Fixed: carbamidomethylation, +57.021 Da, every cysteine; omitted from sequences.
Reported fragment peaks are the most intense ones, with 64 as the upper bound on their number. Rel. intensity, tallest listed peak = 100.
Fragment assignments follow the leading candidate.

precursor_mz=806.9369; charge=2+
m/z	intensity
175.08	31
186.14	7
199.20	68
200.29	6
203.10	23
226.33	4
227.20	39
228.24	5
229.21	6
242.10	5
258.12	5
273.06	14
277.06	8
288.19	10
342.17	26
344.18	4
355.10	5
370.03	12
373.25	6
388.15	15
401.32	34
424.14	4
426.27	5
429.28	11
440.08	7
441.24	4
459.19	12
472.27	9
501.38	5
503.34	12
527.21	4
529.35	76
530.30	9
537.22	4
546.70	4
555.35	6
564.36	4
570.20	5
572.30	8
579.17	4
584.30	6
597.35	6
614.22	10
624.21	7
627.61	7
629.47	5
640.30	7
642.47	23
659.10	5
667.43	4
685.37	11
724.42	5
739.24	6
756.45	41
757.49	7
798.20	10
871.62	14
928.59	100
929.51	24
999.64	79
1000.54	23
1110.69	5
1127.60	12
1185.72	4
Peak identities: [(175.08, "y1+ +R"), (288.19, "y2+ +I"), (401.32, "y3+ +L"), (472.27, "y4+ +A"), (529.35, "y5+ +G"), (642.47, "y6+ +I"), (756.45, "y7+ +N"), (871.62, "y8+ +D"), (928.59, "y9+ +G"), (999.64, "y10+ +A"), (1127.60, "y11+ +Q"), (564.36, "y11++"), (227.20, "b2+ +LL"), (342.17, "b3+ +D"), (429.28, "b4+ +S"), (614.22, "b6+ +GQ"), (685.37, "b7+ +A"), (1110.69, "y11-NH3+"), (597.35, "b6-NH3+"), (667.43, "b7-H2O+"), (724.42, "b8-H2O+"), (199.20, "a2+"), (798.20, "precursor-H2O++"), (530.30, "y5+ isotope"), (757.49, "y7+ isotope"), (929.51, "y9+ isotope"), (1000.54, "y10+ isotope")]
Leading candidate: LLDSGQAGDNIGALIR (secure, 99%)
Modified residues: none; Calculated mass: 1611.8580 Da; Precursor error: +0.8 ppm; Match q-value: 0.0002; Residues the ladder does not order: none

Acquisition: Organisms in this study: Rhizobium sp. Leaf68 and Sphingomonas sp. Leaf257. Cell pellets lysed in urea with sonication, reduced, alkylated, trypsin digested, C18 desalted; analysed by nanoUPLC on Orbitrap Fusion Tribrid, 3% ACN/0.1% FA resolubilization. The peptides result from digestion with trypsin. Which instrument and fragmentation? Orbitrap Fusion and HCD. Low-resolution MS/MS; allow 0.5 m/z on fragment masses.